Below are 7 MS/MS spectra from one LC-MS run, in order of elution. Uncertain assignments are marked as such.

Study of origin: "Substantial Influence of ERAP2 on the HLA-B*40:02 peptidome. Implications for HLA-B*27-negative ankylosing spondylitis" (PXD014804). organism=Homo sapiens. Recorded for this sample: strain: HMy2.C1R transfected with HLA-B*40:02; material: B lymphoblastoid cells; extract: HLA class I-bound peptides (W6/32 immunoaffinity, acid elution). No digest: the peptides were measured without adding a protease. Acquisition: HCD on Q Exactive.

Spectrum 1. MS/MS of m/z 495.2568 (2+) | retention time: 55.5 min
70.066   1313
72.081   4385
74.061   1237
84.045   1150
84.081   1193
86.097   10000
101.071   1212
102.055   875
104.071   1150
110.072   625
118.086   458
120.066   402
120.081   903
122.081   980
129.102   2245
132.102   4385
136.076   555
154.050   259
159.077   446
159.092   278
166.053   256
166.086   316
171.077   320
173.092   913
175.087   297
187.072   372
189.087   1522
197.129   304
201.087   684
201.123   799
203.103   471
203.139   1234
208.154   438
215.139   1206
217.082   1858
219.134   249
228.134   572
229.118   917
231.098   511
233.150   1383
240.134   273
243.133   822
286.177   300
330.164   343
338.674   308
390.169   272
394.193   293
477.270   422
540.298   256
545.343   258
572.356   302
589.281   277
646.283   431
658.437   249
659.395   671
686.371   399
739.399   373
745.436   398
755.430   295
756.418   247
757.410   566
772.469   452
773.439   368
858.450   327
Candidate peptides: no confident match

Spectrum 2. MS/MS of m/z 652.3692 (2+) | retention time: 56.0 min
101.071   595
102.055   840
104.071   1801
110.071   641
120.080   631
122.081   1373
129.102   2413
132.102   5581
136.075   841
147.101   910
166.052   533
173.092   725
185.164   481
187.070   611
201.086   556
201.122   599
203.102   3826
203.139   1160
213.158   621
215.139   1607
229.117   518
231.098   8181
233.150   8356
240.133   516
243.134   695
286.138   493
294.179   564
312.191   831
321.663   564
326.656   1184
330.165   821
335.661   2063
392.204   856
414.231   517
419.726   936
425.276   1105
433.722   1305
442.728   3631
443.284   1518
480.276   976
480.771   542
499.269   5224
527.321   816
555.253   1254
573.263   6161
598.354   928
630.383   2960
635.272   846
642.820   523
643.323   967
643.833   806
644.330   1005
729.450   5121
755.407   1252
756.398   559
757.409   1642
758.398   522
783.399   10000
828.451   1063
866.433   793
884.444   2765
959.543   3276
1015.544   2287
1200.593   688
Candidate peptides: no peptide assigned

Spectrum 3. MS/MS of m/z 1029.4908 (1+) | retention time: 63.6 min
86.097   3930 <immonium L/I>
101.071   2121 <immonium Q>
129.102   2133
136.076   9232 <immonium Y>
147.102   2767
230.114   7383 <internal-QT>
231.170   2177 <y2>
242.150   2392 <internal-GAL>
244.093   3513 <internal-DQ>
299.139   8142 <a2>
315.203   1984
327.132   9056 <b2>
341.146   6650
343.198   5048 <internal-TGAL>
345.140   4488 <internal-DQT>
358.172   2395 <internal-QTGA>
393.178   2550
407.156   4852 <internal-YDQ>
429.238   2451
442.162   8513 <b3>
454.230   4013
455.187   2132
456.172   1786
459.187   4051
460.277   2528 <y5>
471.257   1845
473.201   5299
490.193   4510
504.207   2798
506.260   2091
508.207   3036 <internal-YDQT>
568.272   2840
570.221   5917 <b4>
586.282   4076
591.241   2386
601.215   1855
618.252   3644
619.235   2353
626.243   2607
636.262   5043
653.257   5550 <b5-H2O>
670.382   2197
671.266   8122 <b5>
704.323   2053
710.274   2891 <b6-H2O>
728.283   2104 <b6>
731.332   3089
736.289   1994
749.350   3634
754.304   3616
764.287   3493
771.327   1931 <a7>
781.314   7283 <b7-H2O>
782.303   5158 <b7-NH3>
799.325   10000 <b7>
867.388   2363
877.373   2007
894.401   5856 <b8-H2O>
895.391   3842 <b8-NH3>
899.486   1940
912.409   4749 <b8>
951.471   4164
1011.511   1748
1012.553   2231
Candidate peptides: {"YYDQTGALV": 0.95}
Mods: none; Calculated monoisotopic mass: 1028.4815 Da; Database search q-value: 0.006

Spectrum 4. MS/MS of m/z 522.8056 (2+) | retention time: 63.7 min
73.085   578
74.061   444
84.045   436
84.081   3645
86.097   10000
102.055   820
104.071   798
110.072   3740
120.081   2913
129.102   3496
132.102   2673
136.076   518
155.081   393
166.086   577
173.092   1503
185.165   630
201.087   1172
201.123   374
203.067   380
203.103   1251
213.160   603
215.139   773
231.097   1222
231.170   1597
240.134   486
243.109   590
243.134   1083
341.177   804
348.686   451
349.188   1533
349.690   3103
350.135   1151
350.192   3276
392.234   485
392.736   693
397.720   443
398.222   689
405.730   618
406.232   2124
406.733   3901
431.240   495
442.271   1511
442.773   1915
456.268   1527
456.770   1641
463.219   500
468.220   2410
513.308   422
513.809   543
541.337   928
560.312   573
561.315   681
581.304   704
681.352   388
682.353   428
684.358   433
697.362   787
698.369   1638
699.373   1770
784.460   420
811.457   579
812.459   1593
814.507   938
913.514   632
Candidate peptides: none found

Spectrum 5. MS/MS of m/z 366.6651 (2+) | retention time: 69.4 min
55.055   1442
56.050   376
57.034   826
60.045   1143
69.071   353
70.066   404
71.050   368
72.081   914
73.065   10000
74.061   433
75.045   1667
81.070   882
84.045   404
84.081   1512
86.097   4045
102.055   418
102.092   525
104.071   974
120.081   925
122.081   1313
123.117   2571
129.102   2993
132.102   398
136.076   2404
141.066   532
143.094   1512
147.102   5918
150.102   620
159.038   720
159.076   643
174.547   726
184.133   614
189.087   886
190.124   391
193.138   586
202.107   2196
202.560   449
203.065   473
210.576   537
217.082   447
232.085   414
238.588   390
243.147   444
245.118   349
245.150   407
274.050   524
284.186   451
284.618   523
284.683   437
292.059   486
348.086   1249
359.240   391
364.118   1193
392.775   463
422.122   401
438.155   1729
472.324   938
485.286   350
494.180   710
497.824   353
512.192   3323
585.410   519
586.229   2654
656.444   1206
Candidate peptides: unassigned

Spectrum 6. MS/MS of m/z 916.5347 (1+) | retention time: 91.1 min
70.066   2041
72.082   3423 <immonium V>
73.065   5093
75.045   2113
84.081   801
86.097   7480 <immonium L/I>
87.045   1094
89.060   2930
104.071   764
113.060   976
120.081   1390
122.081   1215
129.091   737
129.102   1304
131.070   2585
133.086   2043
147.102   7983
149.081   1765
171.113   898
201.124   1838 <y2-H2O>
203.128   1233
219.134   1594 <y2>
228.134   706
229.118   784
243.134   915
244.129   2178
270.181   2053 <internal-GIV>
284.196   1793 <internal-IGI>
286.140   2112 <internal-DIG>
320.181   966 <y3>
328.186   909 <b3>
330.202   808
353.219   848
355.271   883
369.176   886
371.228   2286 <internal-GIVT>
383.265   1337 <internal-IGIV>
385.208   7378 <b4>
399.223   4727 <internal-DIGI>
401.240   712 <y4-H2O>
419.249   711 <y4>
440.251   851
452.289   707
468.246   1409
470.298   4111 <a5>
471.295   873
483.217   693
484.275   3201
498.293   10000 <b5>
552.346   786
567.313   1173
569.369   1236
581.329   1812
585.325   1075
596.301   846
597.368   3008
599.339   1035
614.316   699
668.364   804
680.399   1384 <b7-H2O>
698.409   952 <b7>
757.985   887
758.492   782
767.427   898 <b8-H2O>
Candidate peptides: {"VDIGIVTSI": 0.95}
Mods: none; Calculated monoisotopic mass: 915.5277 Da; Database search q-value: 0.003

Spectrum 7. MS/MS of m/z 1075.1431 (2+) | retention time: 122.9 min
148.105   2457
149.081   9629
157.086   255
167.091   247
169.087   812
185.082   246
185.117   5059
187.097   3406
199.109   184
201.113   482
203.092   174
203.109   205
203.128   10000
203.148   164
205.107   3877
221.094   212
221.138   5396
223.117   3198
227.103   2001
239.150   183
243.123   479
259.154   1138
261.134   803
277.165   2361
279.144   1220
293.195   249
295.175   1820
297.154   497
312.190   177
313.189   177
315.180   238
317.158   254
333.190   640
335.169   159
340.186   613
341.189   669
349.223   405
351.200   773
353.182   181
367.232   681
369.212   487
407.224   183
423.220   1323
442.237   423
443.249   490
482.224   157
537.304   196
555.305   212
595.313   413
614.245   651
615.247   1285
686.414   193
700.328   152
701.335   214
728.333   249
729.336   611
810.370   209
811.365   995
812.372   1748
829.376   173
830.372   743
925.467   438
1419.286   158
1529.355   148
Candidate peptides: no confident match